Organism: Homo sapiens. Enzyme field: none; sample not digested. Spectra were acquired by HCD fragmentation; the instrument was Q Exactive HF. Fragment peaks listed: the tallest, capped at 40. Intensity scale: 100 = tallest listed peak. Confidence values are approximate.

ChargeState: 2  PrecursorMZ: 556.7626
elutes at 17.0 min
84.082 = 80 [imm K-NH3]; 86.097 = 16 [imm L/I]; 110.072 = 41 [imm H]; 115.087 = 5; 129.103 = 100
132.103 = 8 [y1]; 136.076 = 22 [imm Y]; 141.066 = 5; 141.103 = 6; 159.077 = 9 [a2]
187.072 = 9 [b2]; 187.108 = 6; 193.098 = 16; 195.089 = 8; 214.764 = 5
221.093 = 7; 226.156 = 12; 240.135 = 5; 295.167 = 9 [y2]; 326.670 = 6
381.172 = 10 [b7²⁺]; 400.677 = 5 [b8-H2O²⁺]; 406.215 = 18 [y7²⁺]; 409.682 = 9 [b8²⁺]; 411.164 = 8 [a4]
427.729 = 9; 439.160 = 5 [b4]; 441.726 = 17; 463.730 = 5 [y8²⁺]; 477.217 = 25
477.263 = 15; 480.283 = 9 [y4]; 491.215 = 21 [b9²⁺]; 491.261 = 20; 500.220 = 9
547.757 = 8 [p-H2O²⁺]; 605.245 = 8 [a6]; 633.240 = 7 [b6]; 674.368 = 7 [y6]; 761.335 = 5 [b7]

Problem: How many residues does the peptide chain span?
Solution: The peptide has 10 residues.

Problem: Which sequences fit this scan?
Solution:
#1 GEDHGHKGYL [99%]

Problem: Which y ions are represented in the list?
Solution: y1, y2, y4, y6, y7 and y8.

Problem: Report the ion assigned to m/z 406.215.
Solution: That's y7²⁺ at m/z 406.215, in other words the last 7 residues (HGHKGYL), charge 2+.